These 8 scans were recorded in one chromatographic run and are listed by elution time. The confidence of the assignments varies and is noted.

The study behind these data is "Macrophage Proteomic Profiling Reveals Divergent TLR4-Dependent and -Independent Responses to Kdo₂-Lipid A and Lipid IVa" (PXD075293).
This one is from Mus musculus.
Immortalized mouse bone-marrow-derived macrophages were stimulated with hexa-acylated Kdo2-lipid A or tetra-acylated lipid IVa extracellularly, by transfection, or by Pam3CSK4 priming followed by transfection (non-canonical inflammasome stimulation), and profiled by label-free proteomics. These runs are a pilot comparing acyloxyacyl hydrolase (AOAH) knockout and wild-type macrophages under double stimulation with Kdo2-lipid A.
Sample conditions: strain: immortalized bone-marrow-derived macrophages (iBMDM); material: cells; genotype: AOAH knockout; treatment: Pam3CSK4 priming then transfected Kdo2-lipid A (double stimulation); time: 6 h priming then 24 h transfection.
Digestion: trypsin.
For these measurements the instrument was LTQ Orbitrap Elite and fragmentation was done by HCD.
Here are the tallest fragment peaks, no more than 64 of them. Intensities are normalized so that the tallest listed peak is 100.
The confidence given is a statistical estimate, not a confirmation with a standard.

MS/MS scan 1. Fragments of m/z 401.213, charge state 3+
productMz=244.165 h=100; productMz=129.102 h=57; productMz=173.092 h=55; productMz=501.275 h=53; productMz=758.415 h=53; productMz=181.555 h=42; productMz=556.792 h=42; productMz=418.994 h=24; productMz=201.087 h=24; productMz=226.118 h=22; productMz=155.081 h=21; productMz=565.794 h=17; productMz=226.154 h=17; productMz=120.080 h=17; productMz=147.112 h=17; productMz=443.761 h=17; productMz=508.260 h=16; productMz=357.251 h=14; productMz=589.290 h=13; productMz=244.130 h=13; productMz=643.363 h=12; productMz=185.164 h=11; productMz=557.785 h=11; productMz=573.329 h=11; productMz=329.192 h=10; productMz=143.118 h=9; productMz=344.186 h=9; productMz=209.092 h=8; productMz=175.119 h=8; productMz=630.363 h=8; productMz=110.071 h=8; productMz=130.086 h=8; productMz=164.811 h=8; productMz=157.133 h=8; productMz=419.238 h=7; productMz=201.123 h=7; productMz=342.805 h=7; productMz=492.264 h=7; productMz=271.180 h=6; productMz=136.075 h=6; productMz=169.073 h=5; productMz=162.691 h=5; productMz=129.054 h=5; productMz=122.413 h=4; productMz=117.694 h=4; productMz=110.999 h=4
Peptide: AEDKGAC[Carbamidomethyl]LLPK
P(correct): 99%
Runners-up: none close
Intensity explained: 59%; Cleavages seen: 8 of 10; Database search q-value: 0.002; Specificity: one end was not made by the enzyme
Peak identities:
productMz=244.165 h=100 ion=y2; productMz=129.102 h=57 ion=y1-H2O; productMz=173.092 h=55 ion=a2; productMz=501.275 h=53 ion=y9^2; productMz=758.415 h=53 ion=y7; productMz=181.555 h=42 ion=unassigned; productMz=556.792 h=42 ion=y10-H2O^2; productMz=418.994 h=24 ion=unassigned; productMz=201.087 h=24 ion=b2; productMz=226.118 h=22 ion=unassigned; productMz=155.081 h=21 ion=unassigned; productMz=565.794 h=17 ion=y10^2; productMz=226.154 h=17 ion=y2-H2O; productMz=120.080 h=17 ion=unassigned; productMz=147.112 h=17 ion=y1; productMz=443.761 h=17 ion=y8^2; productMz=508.260 h=16 ion=unassigned; productMz=357.251 h=14 ion=y3; productMz=589.290 h=13 ion=unassigned; productMz=244.130 h=13 ion=internal-DK; productMz=643.363 h=12 ion=unassigned; productMz=185.164 h=11 ion=unassigned; productMz=557.785 h=11 ion=unassigned; productMz=573.329 h=11 ion=unassigned; productMz=329.192 h=10 ion=unassigned; productMz=143.118 h=9 ion=unassigned; productMz=344.186 h=9 ion=unassigned; productMz=209.092 h=8 ion=unassigned; productMz=175.119 h=8 ion=unassigned; productMz=630.363 h=8 ion=y5; productMz=110.071 h=8 ion=unassigned; productMz=130.086 h=8 ion=y1-NH3; productMz=164.811 h=8 ion=unassigned; productMz=157.133 h=8 ion=unassigned; productMz=419.238 h=7 ion=unassigned; productMz=201.123 h=7 ion=unassigned; productMz=342.805 h=7 ion=unassigned; productMz=492.264 h=7 ion=unassigned; productMz=271.180 h=6 ion=unassigned; productMz=136.075 h=6 ion=unassigned; productMz=169.073 h=5 ion=unassigned; productMz=162.691 h=5 ion=unassigned; productMz=129.054 h=5 ion=unassigned; productMz=122.413 h=4 ion=unassigned; productMz=117.694 h=4 ion=unassigned; productMz=110.999 h=4 ion=unassigned

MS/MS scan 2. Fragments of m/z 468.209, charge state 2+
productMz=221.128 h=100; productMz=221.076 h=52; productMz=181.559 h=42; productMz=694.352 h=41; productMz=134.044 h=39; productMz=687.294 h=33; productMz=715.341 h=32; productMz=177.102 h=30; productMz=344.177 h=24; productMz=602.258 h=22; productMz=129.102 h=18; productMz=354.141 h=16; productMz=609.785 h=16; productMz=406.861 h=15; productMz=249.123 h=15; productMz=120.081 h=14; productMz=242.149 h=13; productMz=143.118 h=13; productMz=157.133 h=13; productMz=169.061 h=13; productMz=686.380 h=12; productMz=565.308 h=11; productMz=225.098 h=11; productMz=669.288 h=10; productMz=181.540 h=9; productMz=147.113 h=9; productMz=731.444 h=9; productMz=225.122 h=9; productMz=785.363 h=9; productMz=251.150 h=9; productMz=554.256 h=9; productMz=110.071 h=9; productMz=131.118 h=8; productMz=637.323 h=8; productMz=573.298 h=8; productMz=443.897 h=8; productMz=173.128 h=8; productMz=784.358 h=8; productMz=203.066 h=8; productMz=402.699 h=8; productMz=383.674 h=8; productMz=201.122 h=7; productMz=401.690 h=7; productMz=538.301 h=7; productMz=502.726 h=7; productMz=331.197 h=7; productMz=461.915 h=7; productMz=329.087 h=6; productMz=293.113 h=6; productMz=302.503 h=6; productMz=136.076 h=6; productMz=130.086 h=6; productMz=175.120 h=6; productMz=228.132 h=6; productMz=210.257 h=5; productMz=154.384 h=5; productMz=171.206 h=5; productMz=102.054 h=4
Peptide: TFSHELSD
P(correct): 90%
Runners-up: none close
Intensity explained: 46%; Cleavages seen: 4 of 7; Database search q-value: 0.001; Specificity: one end was not made by the enzyme
Peak identities:
productMz=221.128 h=100 ion=a2; productMz=221.076 h=52 ion=y2; productMz=181.559 h=42 ion=unassigned; productMz=694.352 h=41 ion=unassigned; productMz=134.044 h=39 ion=y1; productMz=687.294 h=33 ion=y6; productMz=715.341 h=32 ion=b6; productMz=177.102 h=30 ion=unassigned; productMz=344.177 h=24 ion=unassigned; productMz=602.258 h=22 ion=b5; productMz=129.102 h=18 ion=unassigned; productMz=354.141 h=16 ion=internal-SHE; productMz=609.785 h=16 ion=unassigned; productMz=406.861 h=15 ion=unassigned; productMz=249.123 h=15 ion=b2; productMz=120.081 h=14 ion=immonium F; productMz=242.149 h=13 ion=unassigned; productMz=143.118 h=13 ion=unassigned; productMz=157.133 h=13 ion=unassigned; productMz=169.061 h=13 ion=unassigned; productMz=686.380 h=12 ion=unassigned; productMz=565.308 h=11 ion=unassigned; productMz=225.098 h=11 ion=internal-SH; productMz=669.288 h=10 ion=y6-H2O; productMz=181.540 h=9 ion=unassigned; productMz=147.113 h=9 ion=unassigned; productMz=731.444 h=9 ion=unassigned; productMz=225.122 h=9 ion=unassigned; productMz=785.363 h=9 ion=unassigned; productMz=251.150 h=9 ion=unassigned; productMz=554.256 h=9 ion=unassigned; productMz=110.071 h=9 ion=immonium H; productMz=131.118 h=8 ion=unassigned; productMz=637.323 h=8 ion=unassigned; productMz=573.298 h=8 ion=unassigned; productMz=443.897 h=8 ion=unassigned; productMz=173.128 h=8 ion=internal-LS-CO; productMz=784.358 h=8 ion=b7-H2O; productMz=203.066 h=8 ion=y2-H2O; productMz=402.699 h=8 ion=unassigned; productMz=383.674 h=8 ion=unassigned; productMz=201.122 h=7 ion=internal-LS; productMz=401.690 h=7 ion=b7^2; productMz=538.301 h=7 ion=unassigned; productMz=502.726 h=7 ion=unassigned; productMz=331.197 h=7 ion=unassigned; productMz=461.915 h=7 ion=unassigned; productMz=329.087 h=6 ion=unassigned; productMz=293.113 h=6 ion=unassigned; productMz=302.503 h=6 ion=unassigned; productMz=136.076 h=6 ion=unassigned; productMz=130.086 h=6 ion=unassigned; productMz=175.120 h=6 ion=unassigned; productMz=228.132 h=6 ion=unassigned; productMz=210.257 h=5 ion=unassigned; productMz=154.384 h=5 ion=unassigned; productMz=171.206 h=5 ion=unassigned; productMz=102.054 h=4 ion=immonium E

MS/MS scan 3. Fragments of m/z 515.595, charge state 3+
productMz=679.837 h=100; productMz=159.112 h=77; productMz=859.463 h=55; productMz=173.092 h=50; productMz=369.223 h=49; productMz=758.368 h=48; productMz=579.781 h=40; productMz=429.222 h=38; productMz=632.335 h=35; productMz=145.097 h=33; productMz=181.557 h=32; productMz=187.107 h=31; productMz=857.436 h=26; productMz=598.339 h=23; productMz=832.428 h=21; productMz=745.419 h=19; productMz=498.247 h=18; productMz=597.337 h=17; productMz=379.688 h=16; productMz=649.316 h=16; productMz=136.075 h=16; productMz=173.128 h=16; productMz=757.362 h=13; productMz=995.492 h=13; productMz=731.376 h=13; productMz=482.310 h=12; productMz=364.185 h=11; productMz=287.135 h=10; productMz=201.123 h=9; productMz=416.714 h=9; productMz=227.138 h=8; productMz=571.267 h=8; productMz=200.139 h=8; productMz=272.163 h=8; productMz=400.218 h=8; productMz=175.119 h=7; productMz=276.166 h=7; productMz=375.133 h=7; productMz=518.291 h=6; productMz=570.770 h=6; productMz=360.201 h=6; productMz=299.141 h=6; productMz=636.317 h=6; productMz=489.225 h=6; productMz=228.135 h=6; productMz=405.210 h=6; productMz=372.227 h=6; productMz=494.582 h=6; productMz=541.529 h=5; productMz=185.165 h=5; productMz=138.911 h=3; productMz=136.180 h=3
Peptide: SVSLYYTGEK[Carbamidomethyl]GQR
P(correct): 50%
Runners-up: SVSLYYTGE[Carbamidomethyl]KGQR (prob. 25%)
The peaks do not settle the modification site.
Peak identities for the leading candidate:
productMz=679.837 h=100 ion=y11^2; productMz=159.112 h=77 ion=a2; productMz=859.463 h=55 ion=unassigned; productMz=173.092 h=50 ion=unassigned; productMz=369.223 h=49 ion=unassigned; productMz=758.368 h=48 ion=unassigned; productMz=579.781 h=40 ion=y9^2; productMz=429.222 h=38 ion=unassigned; productMz=632.335 h=35 ion=unassigned; productMz=145.097 h=33 ion=unassigned; productMz=181.557 h=32 ion=unassigned; productMz=187.107 h=31 ion=b2; productMz=857.436 h=26 ion=unassigned; productMz=598.339 h=23 ion=unassigned; productMz=832.428 h=21 ion=y7; productMz=745.419 h=19 ion=unassigned; productMz=498.247 h=18 ion=y8^2; productMz=597.337 h=17 ion=unassigned; productMz=379.688 h=16 ion=unassigned; productMz=649.316 h=16 ion=unassigned; productMz=136.075 h=16 ion=immonium Y; productMz=173.128 h=16 ion=unassigned; productMz=757.362 h=13 ion=unassigned; productMz=995.492 h=13 ion=y8; productMz=731.376 h=13 ion=y6; productMz=482.310 h=12 ion=unassigned; productMz=364.185 h=11 ion=internal-SLY; productMz=287.135 h=10 ion=unassigned; productMz=201.123 h=9 ion=unassigned; productMz=416.714 h=9 ion=y7^2; productMz=227.138 h=8 ion=unassigned; productMz=571.267 h=8 ion=y9-NH3^2; productMz=200.139 h=8 ion=unassigned; productMz=272.163 h=8 ion=unassigned; productMz=400.218 h=8 ion=unassigned; productMz=175.119 h=7 ion=y1; productMz=276.166 h=7 ion=unassigned; productMz=375.133 h=7 ion=unassigned; productMz=518.291 h=6 ion=unassigned; productMz=570.770 h=6 ion=y9-H2O^2; productMz=360.201 h=6 ion=y3; productMz=299.141 h=6 ion=unassigned; productMz=636.317 h=6 ion=y10^2; productMz=489.225 h=6 ion=unassigned; productMz=228.135 h=6 ion=unassigned; productMz=405.210 h=6 ion=unassigned; productMz=372.227 h=6 ion=unassigned; productMz=494.582 h=6 ion=unassigned; productMz=541.529 h=5 ion=unassigned; productMz=185.165 h=5 ion=unassigned; productMz=138.911 h=3 ion=unassigned; productMz=136.180 h=3 ion=unassigned

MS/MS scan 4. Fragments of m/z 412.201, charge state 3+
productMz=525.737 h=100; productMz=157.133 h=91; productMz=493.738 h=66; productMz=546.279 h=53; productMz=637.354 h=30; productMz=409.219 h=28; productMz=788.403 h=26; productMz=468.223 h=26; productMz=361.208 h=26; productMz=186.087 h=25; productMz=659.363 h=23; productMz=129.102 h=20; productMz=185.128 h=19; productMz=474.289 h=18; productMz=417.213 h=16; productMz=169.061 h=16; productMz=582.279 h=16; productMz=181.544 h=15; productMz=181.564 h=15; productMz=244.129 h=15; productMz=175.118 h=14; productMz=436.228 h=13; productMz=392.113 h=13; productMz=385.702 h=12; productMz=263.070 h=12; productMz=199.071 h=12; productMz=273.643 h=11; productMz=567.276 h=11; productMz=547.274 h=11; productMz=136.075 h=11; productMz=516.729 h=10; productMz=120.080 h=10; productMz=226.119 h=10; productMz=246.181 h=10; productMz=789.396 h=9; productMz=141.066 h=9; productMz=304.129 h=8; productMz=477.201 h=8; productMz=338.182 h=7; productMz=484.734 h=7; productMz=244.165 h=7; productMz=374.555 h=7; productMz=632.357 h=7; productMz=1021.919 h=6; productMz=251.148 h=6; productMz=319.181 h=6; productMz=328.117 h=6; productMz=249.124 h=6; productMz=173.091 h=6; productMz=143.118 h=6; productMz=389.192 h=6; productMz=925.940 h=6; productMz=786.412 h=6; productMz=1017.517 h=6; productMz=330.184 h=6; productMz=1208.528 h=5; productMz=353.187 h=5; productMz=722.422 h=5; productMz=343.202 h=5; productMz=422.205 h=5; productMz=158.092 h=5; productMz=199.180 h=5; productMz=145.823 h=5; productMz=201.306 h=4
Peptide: ALDM[Oxidation]EIHAYR
P(correct): 99%
Runners-up: none close
Intensity explained: 57%; Cleavages seen: 9 of 9; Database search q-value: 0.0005; Specificity: one end was not made by the enzyme
Peak identities:
productMz=525.737 h=100 ion=y8^2; productMz=157.133 h=91 ion=a2; productMz=493.738 h=66 ion=y8-CH4SO^2; productMz=546.279 h=53 ion=y4; productMz=637.354 h=30 ion=unassigned; productMz=409.219 h=28 ion=y3; productMz=788.403 h=26 ion=y6; productMz=468.223 h=26 ion=y7^2; productMz=361.208 h=26 ion=unassigned; productMz=186.087 h=25 ion=unassigned; productMz=659.363 h=23 ion=y5; productMz=129.102 h=20 ion=unassigned; productMz=185.128 h=19 ion=b2; productMz=474.289 h=18 ion=unassigned; productMz=417.213 h=16 ion=unassigned; productMz=169.061 h=16 ion=unassigned; productMz=582.279 h=16 ion=y9^2; productMz=181.544 h=15 ion=unassigned; productMz=181.564 h=15 ion=unassigned; productMz=244.129 h=15 ion=unassigned; productMz=175.118 h=14 ion=y1; productMz=436.228 h=13 ion=y7-CH4SO^2; productMz=392.113 h=13 ion=internal-DM[Oxidation]E; productMz=385.702 h=12 ion=y6-H2O^2; productMz=263.070 h=12 ion=internal-DM[Oxidation]; productMz=199.071 h=12 ion=unassigned; productMz=273.643 h=11 ion=y4^2; productMz=567.276 h=11 ion=unassigned; productMz=547.274 h=11 ion=unassigned; productMz=136.075 h=11 ion=immonium Y; productMz=516.729 h=10 ion=y8-H2O^2; productMz=120.080 h=10 ion=unassigned; productMz=226.119 h=10 ion=unassigned; productMz=246.181 h=10 ion=unassigned; productMz=789.396 h=9 ion=unassigned; productMz=141.066 h=9 ion=unassigned; productMz=304.129 h=8 ion=unassigned; productMz=477.201 h=8 ion=unassigned; productMz=338.182 h=7 ion=y2; productMz=484.734 h=7 ion=unassigned; productMz=244.165 h=7 ion=unassigned; productMz=374.555 h=7 ion=unassigned; productMz=632.357 h=7 ion=unassigned; productMz=1021.919 h=6 ion=unassigned; productMz=251.148 h=6 ion=internal-IH; productMz=319.181 h=6 ion=unassigned; productMz=328.117 h=6 ion=unassigned; productMz=249.124 h=6 ion=unassigned; productMz=173.091 h=6 ion=unassigned; productMz=143.118 h=6 ion=unassigned; productMz=389.192 h=6 ion=unassigned; productMz=925.940 h=6 ion=unassigned; productMz=786.412 h=6 ion=unassigned; productMz=1017.517 h=6 ion=unassigned; productMz=330.184 h=6 ion=y5^2; productMz=1208.528 h=5 ion=unassigned; productMz=353.187 h=5 ion=unassigned; productMz=722.422 h=5 ion=unassigned; productMz=343.202 h=5 ion=unassigned; productMz=422.205 h=5 ion=unassigned; productMz=158.092 h=5 ion=y1-NH3; productMz=199.180 h=5 ion=unassigned; productMz=145.823 h=5 ion=unassigned; productMz=201.306 h=4 ion=unassigned

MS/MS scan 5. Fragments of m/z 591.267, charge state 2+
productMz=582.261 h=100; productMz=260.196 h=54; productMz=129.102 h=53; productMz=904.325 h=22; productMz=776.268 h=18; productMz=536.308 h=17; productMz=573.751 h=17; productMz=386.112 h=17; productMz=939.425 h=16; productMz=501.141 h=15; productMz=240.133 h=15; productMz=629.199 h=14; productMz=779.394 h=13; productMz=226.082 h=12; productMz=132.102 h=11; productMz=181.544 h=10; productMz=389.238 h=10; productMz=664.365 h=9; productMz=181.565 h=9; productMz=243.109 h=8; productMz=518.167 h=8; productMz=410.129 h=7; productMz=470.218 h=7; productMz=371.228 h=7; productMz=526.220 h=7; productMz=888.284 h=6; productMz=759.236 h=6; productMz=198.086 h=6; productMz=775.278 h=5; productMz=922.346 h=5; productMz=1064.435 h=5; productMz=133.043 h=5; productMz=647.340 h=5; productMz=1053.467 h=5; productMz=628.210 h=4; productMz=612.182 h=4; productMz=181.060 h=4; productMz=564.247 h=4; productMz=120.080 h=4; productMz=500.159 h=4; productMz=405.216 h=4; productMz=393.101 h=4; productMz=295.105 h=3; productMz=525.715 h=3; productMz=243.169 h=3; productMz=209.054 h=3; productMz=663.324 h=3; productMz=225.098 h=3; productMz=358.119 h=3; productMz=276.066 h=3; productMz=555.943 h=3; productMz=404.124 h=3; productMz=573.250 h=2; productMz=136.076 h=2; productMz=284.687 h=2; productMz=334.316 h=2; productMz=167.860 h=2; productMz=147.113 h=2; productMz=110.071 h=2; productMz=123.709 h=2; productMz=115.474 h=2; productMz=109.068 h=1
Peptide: QNC[Carbamidomethyl]DQFEKL
P(correct): 99%
Runners-up: none close
Intensity explained: 68%; Cleavages seen: 8 of 8; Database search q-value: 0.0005; Specificity: one end was not made by the enzyme
Peak identities:
productMz=582.261 h=100 ion=precursor-H2O^2; productMz=260.196 h=54 ion=y2; productMz=129.102 h=53 ion=unassigned; productMz=904.325 h=22 ion=b7-H2O; productMz=776.268 h=18 ion=b6-NH3; productMz=536.308 h=17 ion=y4; productMz=573.751 h=17 ion=unassigned; productMz=386.112 h=17 ion=b3-NH3; productMz=939.425 h=16 ion=y7; productMz=501.141 h=15 ion=b4-NH3; productMz=240.133 h=15 ion=unassigned; productMz=629.199 h=14 ion=b5-NH3; productMz=779.394 h=13 ion=y6; productMz=226.082 h=12 ion=b2-NH3; productMz=132.102 h=11 ion=y1; productMz=181.544 h=10 ion=unassigned; productMz=389.238 h=10 ion=y3; productMz=664.365 h=9 ion=y5; productMz=181.565 h=9 ion=unassigned; productMz=243.109 h=8 ion=b2; productMz=518.167 h=8 ion=b4; productMz=410.129 h=7 ion=unassigned; productMz=470.218 h=7 ion=y7^2; productMz=371.228 h=7 ion=y3-H2O; productMz=526.220 h=7 ion=unassigned; productMz=888.284 h=6 ion=unassigned; productMz=759.236 h=6 ion=unassigned; productMz=198.086 h=6 ion=unassigned; productMz=775.278 h=5 ion=b6-H2O; productMz=922.346 h=5 ion=b7; productMz=1064.435 h=5 ion=unassigned; productMz=133.043 h=5 ion=immonium C(cam); productMz=647.340 h=5 ion=y5-NH3; productMz=1053.467 h=5 ion=y8; productMz=628.210 h=4 ion=b5-H2O; productMz=612.182 h=4 ion=unassigned; productMz=181.060 h=4 ion=unassigned; productMz=564.247 h=4 ion=unassigned; productMz=120.080 h=4 ion=immonium F; productMz=500.159 h=4 ion=b4-H2O; productMz=405.216 h=4 ion=internal-FEK; productMz=393.101 h=4 ion=unassigned; productMz=295.105 h=3 ion=unassigned; productMz=525.715 h=3 ion=b8^2; productMz=243.169 h=3 ion=y2-NH3; productMz=209.054 h=3 ion=unassigned; productMz=663.324 h=3 ion=unassigned; productMz=225.098 h=3 ion=b2-H2O; productMz=358.119 h=3 ion=unassigned; productMz=276.066 h=3 ion=internal-C[Carbamidomethyl]D; productMz=555.943 h=3 ion=unassigned; productMz=404.124 h=3 ion=internal-C[Carbamidomethyl]DQ; productMz=573.250 h=2 ion=unassigned; productMz=136.076 h=2 ion=unassigned; productMz=284.687 h=2 ion=unassigned; productMz=334.316 h=2 ion=unassigned; productMz=167.860 h=2 ion=unassigned; productMz=147.113 h=2 ion=unassigned; productMz=110.071 h=2 ion=unassigned; productMz=123.709 h=2 ion=unassigned; productMz=115.474 h=2 ion=unassigned; productMz=109.068 h=1 ion=unassigned

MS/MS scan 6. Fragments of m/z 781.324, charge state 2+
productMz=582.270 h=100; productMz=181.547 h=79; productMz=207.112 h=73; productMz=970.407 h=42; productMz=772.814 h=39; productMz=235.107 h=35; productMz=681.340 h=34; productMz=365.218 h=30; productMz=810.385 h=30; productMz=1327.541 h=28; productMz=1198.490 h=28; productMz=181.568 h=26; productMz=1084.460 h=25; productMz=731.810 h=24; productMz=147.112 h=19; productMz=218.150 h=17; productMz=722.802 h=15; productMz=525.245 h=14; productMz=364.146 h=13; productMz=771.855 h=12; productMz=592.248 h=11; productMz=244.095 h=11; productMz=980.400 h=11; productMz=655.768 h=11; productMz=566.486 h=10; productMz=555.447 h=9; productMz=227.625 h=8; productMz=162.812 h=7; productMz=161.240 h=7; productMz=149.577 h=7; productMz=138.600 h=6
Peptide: SFENNC[Carbamidomethyl]EVGC[Carbamidomethyl]FAK
P(correct): 99%
Runners-up: none close
Intensity explained: 70%; Cleavages seen: 11 of 12; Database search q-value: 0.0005; Specificity: one end was not made by the enzyme
Peak identities:
productMz=582.270 h=100 ion=y5; productMz=181.547 h=79 ion=unassigned; productMz=207.112 h=73 ion=a2; productMz=970.407 h=42 ion=y8; productMz=772.814 h=39 ion=precursor-NH3^2; productMz=235.107 h=35 ion=b2; productMz=681.340 h=34 ion=y6; productMz=365.218 h=30 ion=y3; productMz=810.385 h=30 ion=y7; productMz=1327.541 h=28 ion=y11; productMz=1198.490 h=28 ion=y10; productMz=181.568 h=26 ion=unassigned; productMz=1084.460 h=25 ion=y9; productMz=731.810 h=24 ion=unassigned; productMz=147.112 h=19 ion=y1; productMz=218.150 h=17 ion=y2; productMz=722.802 h=15 ion=unassigned; productMz=525.245 h=14 ion=y4; productMz=364.146 h=13 ion=b3; productMz=771.855 h=12 ion=unassigned; productMz=592.248 h=11 ion=b5; productMz=244.095 h=11 ion=unassigned; productMz=980.400 h=11 ion=unassigned; productMz=655.768 h=11 ion=y11-NH3^2; productMz=566.486 h=10 ion=unassigned; productMz=555.447 h=9 ion=unassigned; productMz=227.625 h=8 ion=unassigned; productMz=162.812 h=7 ion=unassigned; productMz=161.240 h=7 ion=unassigned; productMz=149.577 h=7 ion=unassigned; productMz=138.600 h=6 ion=unassigned

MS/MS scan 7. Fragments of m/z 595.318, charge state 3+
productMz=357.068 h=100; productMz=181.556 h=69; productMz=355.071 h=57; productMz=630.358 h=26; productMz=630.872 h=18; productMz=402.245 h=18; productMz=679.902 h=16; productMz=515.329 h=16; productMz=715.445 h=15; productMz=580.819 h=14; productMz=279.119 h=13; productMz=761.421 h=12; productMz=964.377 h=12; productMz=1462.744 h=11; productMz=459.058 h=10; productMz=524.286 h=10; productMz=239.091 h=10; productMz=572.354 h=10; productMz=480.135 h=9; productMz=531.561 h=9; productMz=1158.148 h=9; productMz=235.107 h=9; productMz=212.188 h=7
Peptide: DFYVVLGRPGFSIADK
P(correct): 90%
Runners-up: none close
Intensity explained: 18%; Cleavages seen: 5 of 15; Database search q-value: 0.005; Specificity: one end was not made by the enzyme
Peak identities:
productMz=357.068 h=100 ion=unassigned; productMz=181.556 h=69 ion=unassigned; productMz=355.071 h=57 ion=unassigned; productMz=630.358 h=26 ion=y12^2; productMz=630.872 h=18 ion=unassigned; productMz=402.245 h=18 ion=unassigned; productMz=679.902 h=16 ion=y13^2; productMz=515.329 h=16 ion=unassigned; productMz=715.445 h=15 ion=unassigned; productMz=580.819 h=14 ion=y11^2; productMz=279.119 h=13 ion=unassigned; productMz=761.421 h=12 ion=y14^2; productMz=964.377 h=12 ion=unassigned; productMz=1462.744 h=11 ion=unassigned; productMz=459.058 h=10 ion=unassigned; productMz=524.286 h=10 ion=b9^2; productMz=239.091 h=10 ion=unassigned; productMz=572.354 h=10 ion=unassigned; productMz=480.135 h=9 ion=unassigned; productMz=531.561 h=9 ion=unassigned; productMz=1158.148 h=9 ion=unassigned; productMz=235.107 h=9 ion=a2; productMz=212.188 h=7 ion=unassigned

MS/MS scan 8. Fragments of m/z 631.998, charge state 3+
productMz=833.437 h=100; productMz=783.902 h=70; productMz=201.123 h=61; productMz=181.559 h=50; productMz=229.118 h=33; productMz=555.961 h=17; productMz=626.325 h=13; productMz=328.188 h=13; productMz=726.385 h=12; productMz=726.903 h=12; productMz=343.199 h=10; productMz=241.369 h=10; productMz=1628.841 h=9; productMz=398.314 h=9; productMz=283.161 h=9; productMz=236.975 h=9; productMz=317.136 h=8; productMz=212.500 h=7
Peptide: DLVDDLKSELTGK[Carbamidomethyl]FEK
P(correct): 10%
Runners-up: DLVDDLK[Carbamidomethyl]SELTGKFEK (prob. 10%); DLVDDLKSE[Carbamidomethyl]LTGKFEK (prob. 5%); DLVDDLKSELTGKFE[Carbamidomethyl]K (prob. 5%)
The peaks do not settle the modification site.
Peak identities for the leading candidate:
productMz=833.437 h=100 ion=y14^2; productMz=783.902 h=70 ion=y13^2; productMz=201.123 h=61 ion=a2; productMz=181.559 h=50 ion=unassigned; productMz=229.118 h=33 ion=b2; productMz=555.961 h=17 ion=y14^3; productMz=626.325 h=13 ion=precursor-NH3^3; productMz=328.188 h=13 ion=b3; productMz=726.385 h=12 ion=y12^2; productMz=726.903 h=12 ion=unassigned; productMz=343.199 h=10 ion=unassigned; productMz=241.369 h=10 ion=unassigned; productMz=1628.841 h=9 ion=unassigned; productMz=398.314 h=9 ion=unassigned; productMz=283.161 h=9 ion=unassigned; productMz=236.975 h=9 ion=unassigned; productMz=317.136 h=8 ion=unassigned; productMz=212.500 h=7 ion=unassigned